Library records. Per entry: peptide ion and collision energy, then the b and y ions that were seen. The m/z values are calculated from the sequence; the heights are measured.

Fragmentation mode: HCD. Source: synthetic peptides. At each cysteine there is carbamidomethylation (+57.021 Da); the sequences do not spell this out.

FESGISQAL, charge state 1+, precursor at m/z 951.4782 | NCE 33
132.1019 / 19 y1,
203.1390 / 12 y2,
277.1183 / 100 b2,
331.1976 / 8 y3,
364.1503 / 28 b3,
418.2296 / 8 y4,
421.1718 / 52 b4,
534.2559 / 16 b5,
621.2878 / 9 b6,
749.3464 / 7 b7,
820.3835 / 7 b8

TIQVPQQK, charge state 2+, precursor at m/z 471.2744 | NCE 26
147.1128 / 2 y1,
215.1390 / 32 b2,
250.6450 / 12 y4^2+,
275.1714 / 6 y2,
343.1976 / 27 b3,
364.2085 / 5 y6^2+,
403.2299 / 2 y3,
420.7505 / 2 y7^2+,
442.2660 / 4 b4,
500.2827 / 100 y4,
599.3511 / 32 y5,
727.4097 / 65 y6

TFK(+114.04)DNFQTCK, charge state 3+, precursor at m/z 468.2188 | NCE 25
147.1128 / 33 y1,
249.1234 / 28 b2,
307.1435 / 21 y2,
342.1627 / 17 y5^2+,
360.6692 / 7 b5^2+,
408.1911 / 97 y3,
434.2034 / 10 b6^2+,
491.2613 / 11 b3,
536.2497 / 71 y4,
577.7666 / 100 y8^2+,
606.2882 / 9 b4,
683.3181 / 27 y5,
720.3311 / 18 b5,
797.3610 / 13 y6,
912.3880 / 13 y7

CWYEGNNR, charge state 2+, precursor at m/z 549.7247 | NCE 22
289.1619 / 2 y2,
347.1172 / 52 b2,
376.6697 / 4 y6^2+,
403.2048 / 1 y3,
460.2263 / 31 y4,
469.7094 / 2 y7^2+,
510.1806 / 14 b3,
589.2689 / 39 y5,
639.2231 / 8 b4,
752.3322 / 100 y6,
938.4115 / 5 y7

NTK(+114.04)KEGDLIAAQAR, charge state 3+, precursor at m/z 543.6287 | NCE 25
175.1190 / 1 y1,
216.0979 / 7 b2,
246.1561 / 2 y2,
258.6481 / 3 y5^2+,
315.1901 / 6 y6^2+,
371.7321 / 1 y7^2+,
374.2146 / 8 y3,
444.2145 / 4 b7^2+,
445.2518 / 30 y4,
458.2358 / 3 b3,
500.7565 / 14 b8^2+,
516.2889 / 100 y5,
557.2986 / 17 b9^2+,
586.3307 / 5 b4,
592.8171 / 6 b10^2+,
628.3357 / 2 b11^2+,
629.3729 / 25 y6,
707.3940 / 14 y12^2+,
742.4570 / 4 y7,
757.9179 / 4 y13^2+,
857.4839 / 1 y8,
887.4218 / 3 b7,
914.5054 / 1 y9,
1000.5058 / 10 b8

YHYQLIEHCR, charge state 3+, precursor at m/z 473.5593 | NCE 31
175.1190 / 9 y1,
236.6079 / 17 y3^2+,
296.6294 / 3 b4^2+,
301.1295 / 81 b2,
335.1496 / 23 y2,
357.6712 / 6 y5^2+,
414.2133 / 7 y6^2+,
464.1928 / 18 b3,
472.2085 / 57 y3,
478.2426 / 6 y7^2+,
542.7642 / 5 b8^2+,
559.7742 / 34 y8^2+,
592.2514 / 34 b4,
601.2511 / 100 y4,
628.3036 / 14 y9^2+,
705.3355 / 34 b5,
714.3351 / 39 y5,
818.4196 / 4 b6,
827.4193 / 44 y6,
955.4778 / 7 y7,
1118.5411 / 2 y8

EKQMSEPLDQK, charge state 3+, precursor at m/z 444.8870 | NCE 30
147.1128 / 14 y1,
258.1448 / 33 b2,
275.1714 / 29 y2,
300.6712 / 46 y5^2+,
386.2034 / 7 b3,
390.1983 / 30 y3,
472.2313 / 6 b8^2+,
503.2824 / 23 y4,
517.2439 / 4 b4,
600.3351 / 100 y5,
604.2759 / 4 b5,
729.3777 / 2 y6,
733.3185 / 4 b6,
816.4098 / 2 y7